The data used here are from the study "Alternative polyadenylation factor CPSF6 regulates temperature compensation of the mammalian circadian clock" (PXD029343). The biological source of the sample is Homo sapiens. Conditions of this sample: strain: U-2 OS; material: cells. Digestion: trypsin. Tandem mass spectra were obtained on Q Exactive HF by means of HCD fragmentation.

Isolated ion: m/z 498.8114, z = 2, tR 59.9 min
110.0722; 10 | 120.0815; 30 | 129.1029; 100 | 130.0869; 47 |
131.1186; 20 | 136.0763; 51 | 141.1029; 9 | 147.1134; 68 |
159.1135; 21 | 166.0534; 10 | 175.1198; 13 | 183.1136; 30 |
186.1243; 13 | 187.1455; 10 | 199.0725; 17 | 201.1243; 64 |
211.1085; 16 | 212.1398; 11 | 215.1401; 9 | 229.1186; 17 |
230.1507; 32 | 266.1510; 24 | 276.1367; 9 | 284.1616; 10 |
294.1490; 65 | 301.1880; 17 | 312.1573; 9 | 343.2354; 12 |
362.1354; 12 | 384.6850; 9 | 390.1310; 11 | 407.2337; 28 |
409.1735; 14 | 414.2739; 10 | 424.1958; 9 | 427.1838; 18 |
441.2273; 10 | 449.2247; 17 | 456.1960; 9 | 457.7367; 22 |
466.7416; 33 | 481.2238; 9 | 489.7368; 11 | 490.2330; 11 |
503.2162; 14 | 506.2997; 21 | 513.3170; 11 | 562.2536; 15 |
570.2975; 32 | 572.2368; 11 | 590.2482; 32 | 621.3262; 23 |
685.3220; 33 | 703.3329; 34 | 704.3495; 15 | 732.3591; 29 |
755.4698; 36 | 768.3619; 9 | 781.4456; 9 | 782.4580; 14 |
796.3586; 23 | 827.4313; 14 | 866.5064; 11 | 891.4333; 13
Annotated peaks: [(147.1134, "y1+"), (301.1880, "y3+"), (414.2739, "y4+"), (755.4698, "y7+"), (129.1029, "y1-H2O+"), (130.0869, "y1-NH3+"), (284.1616, "y3-NH3+"), (866.5064, "y8-NH3+")]
Ranked matches:
* LQDLLLGPK (highly likely, 90%)
Mods: none; Molecular formula: C46H81N11O13; Error: +6.7 ppm; Backbone bonds with an ion: 4 of 8; Species: Homo sapiens; Measured neutral mass: 995.608 Da; Order not shown by the fragments: L1-Q2, D3-L5, G7-P8